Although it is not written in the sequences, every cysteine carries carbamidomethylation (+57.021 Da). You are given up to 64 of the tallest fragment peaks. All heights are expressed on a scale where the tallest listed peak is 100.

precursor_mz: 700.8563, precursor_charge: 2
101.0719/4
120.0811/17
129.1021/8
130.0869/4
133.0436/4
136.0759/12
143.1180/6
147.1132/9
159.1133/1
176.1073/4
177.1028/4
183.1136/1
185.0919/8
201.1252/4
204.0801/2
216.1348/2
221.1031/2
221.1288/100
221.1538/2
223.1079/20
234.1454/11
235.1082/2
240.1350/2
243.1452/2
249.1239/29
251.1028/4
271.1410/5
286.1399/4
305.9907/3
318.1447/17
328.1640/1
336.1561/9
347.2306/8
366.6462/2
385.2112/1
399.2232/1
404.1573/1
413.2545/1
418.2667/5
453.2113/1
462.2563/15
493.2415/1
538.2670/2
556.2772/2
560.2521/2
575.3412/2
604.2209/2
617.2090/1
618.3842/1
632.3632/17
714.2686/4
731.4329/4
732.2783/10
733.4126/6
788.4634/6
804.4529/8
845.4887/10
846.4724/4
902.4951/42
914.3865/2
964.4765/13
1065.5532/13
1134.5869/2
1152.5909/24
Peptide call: TFSYGGGVGIDISK (confident)
Modified residues: none | Formula: C63H97N15O21 | Bond coverage: 10 of 13 | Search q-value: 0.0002 | Source protein: Vitamin B12-dependent ribonucleotide reductase (CD630_12610, Q18BC3) | Location: 188-201 | Protein's organism: Clostridioides difficile | Order taken from the database: T1-F2
Interpreted peaks: 147.1132 [y1 +K], 234.1454 [y2 +S], 347.2306 [y3 +I], 462.2563 [y4 +D], 575.3412 [y5 +I], 632.3632 [y6 +G], 731.4329 [y7 +V], 902.4951 [y10 +GGG], 1065.5532 [y11 +Y], 1152.5909 [y12 +S], 249.1239 [b2 +TF], 336.1561 [b3 +S], 129.1021 [y1-H2O], 130.0869 [y1-NH3], 216.1348 [y2-H2O], 1134.5869 [y12-H2O], 318.1447 [b3-H2O], 221.1288 [a2], 183.1136 [internal IS-H2O], 201.1252 [internal IS], 223.1079 [internal SY-CO], 235.1082 [internal FS], 251.1028 [internal SY], 271.1410 [internal GGGV], 286.1399 [internal GID], 385.2112 [internal VGID], 399.2232 [internal GIDI], 120.0811 [imm(F)], 136.0759 [imm(Y)]

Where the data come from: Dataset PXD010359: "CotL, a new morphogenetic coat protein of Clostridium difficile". The material is from Clostridioides difficile 630. Experimental condition: strain: 630; material: spores; extract: total spore proteins, urea 8 M. The protein sample was treated with trypsin for digestion. These are HCD spectra acquired on Q Exactive HF.